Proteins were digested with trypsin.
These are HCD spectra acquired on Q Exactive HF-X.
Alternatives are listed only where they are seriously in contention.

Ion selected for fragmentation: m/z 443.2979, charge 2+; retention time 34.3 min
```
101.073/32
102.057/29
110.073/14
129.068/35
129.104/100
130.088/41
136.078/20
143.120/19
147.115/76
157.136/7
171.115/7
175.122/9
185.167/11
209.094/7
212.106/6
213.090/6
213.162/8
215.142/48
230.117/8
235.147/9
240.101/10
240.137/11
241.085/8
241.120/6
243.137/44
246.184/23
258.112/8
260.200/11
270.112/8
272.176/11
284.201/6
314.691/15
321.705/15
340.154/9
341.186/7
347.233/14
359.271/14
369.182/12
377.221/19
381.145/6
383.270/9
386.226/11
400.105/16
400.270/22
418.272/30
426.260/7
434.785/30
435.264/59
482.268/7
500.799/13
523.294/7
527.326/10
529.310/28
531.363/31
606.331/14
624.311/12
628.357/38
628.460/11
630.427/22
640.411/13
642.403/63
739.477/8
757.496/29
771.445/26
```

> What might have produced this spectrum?
KEVGILVK
Confidence: 98%
Alternative assignments: n/a

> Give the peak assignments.
147.115 y1+; 246.184 y2+; 359.271 y3+; 757.496 y7+; 527.326 b5+; 640.411 b6+; 739.477 b7+; 129.104 y1-H2O+; 130.088 y1-NH3+; 240.137 b2-H2O+; 241.120 b2-NH3+; 434.785 precursor-NH3++; 284.201 int(GIL); 383.270 int(VGIL); 102.057 immonium E

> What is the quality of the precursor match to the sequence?
From the calculated m/z, 443.2920, an error of +13.2 ppm follows.

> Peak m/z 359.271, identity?
The identity of the m/z 359.271 peak is y3+: the last 3 residues (LVK), charge 1+.

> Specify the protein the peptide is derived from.
Small ribosomal subunit protein uS2 (rpsB, A0AAW9K438, Carnobacterium maltaromaticum), residues 132 to 139.

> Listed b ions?
b5, b6 and b7.